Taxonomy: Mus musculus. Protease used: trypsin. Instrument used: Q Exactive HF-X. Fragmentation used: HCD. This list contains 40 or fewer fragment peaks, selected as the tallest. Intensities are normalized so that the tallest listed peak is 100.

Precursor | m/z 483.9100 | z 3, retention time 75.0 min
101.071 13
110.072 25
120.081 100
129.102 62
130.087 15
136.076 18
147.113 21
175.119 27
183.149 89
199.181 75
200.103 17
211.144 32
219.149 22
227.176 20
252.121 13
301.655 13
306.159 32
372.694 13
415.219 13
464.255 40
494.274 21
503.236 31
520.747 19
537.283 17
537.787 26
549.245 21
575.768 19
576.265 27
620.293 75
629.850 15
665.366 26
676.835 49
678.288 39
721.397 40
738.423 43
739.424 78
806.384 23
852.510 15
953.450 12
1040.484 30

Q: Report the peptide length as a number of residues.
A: Residues: 12.

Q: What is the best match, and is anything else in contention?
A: PLAQSFKENEMR
Estimated confidence: firm

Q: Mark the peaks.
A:
ion	m/z
imm Q	101.071
imm F	120.081
y1	175.119
a2	183.149
internal-AQ	200.103
b2	211.144
y2	306.159
y8 2+	520.747
y4	549.245
y9-H2O 2+	575.768
y9-NH3 2+	576.265
y10 2+	620.293
y11 2+	676.835
y5	678.288
y6	806.384
y7	953.450
y8	1040.484